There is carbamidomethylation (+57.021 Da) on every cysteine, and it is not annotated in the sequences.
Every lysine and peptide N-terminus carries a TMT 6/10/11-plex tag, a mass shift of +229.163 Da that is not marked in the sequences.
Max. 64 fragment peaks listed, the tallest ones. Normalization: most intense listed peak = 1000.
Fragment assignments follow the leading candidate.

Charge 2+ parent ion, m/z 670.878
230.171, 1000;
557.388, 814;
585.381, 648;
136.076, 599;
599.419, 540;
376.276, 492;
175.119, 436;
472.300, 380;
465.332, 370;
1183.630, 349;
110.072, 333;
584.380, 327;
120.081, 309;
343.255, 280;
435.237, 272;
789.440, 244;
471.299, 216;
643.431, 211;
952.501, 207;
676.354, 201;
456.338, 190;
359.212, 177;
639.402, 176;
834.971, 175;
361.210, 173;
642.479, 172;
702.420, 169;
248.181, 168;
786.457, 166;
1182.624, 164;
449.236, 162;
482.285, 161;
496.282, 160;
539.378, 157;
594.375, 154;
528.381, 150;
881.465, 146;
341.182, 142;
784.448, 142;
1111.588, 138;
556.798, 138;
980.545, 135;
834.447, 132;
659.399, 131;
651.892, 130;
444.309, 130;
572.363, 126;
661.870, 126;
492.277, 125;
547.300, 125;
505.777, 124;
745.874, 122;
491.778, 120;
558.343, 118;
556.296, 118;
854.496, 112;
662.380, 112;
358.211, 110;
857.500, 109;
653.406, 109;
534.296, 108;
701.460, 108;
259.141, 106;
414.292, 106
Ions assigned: y_1 = 175.119 | y_7 = 881.465 | y_8 = 980.545 | b_1 = 361.210 | b_4 = 676.354 | b_5 = 789.440 | b_6 = 952.501 | y_2-NH3 = 259.141 | precursor-H2O++ = 661.870 | imm(Y) = 136.076 | tag ion = 230.171
Assignment: MVSEIYLTR
Match confidence: firm
Modifications: only the fixed ones
Formula: C57[13C]4H102N13[15N]O17S
Matched intensity: 23%

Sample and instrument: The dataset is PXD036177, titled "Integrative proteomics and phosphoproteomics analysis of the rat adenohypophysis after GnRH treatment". The origin of the sample is Rattus norvegicus. Recorded for this sample: material: adenohypophysis; multiplexed conditions: negative control and GnRH (gonadorelin) treated. Digestion of the proteins employed trypsin. Setup: Q Exactive HF, HCD.